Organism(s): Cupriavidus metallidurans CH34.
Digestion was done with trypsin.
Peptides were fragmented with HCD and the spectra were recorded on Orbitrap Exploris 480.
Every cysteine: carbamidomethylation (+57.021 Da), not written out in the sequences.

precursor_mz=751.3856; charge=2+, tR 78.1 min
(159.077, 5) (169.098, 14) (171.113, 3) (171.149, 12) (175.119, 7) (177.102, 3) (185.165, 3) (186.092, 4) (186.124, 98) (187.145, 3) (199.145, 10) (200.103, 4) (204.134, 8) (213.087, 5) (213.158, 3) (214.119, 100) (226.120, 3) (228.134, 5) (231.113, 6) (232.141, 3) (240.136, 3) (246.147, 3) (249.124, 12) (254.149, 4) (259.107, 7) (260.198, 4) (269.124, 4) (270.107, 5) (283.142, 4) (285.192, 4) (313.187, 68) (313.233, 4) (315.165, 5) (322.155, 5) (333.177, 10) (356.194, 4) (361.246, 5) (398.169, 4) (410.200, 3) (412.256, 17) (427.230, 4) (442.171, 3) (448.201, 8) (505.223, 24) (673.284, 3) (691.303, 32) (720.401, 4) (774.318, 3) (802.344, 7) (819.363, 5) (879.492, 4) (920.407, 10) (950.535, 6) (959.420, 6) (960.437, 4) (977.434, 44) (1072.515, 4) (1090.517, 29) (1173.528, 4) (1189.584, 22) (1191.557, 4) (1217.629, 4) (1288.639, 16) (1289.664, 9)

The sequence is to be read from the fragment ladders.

Since the precursor at m/z 751.3856 has charge 2+, its neutral mass is 1500.757 Da.

The y series is read from the C-terminus and starts from water plus a proton (19.018):
y2 204.134: +185.116 = a gap that could be G + K
y3 333.177: +129.043 = E
y4 448.201: +115.024 = D
y5 505.223: +57.022 = G
y6 691.303: +186.080 = W
y7 819.363: +128.060 = Q
y8 920.407: +101.044 = T
y9 977.434: +57.027 = G
y10 1090.517: +113.083 = L/I
y11 1189.584: +99.067 = V
y12 1288.639: +99.055 = V
From the final y ion to the whole peptide (MH+): 213.12 = a gap that could be G + R, or N + V

b ladder, starting at 1.007 for a proton, read from the N-terminus:
b2 214.119: +213.112 = a gap that could be G + R, or N + V
b3 313.187: +99.068 = V
b4 412.256: +99.069 = V

Combined: <213.112>VVLGTQWGDE<185.116>. These steps give only the mass of each gap. Mass does not tell L from I, so L stands for either.

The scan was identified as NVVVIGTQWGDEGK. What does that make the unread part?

213.112 = NV (calculated 213.111)
185.116 = GK (calculated 185.116)
Calculated mass 1500.757 Da; observed 1500.757 Da.

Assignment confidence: 99%
Annotated peaks: 204.134 y2; 333.177 y3; 448.201 y4; 505.223 y5; 691.303 y6; 819.363 y7; 920.407 y8; 977.434 y9; 1090.517 y10; 1189.584 y11; 1288.639 y12; 214.119 b2; 313.187 b3; 412.256 b4; 315.165 y3-H2O; 802.344 y7-NH3; 959.420 y9-H2O; 1072.515 y10-H2O; 186.124 a2; 285.192 a3; 159.077 int GT; 171.113 int IG; 171.149 int VV-CO; 185.165 int VI-CO; 199.145 int VV; 213.158 int VI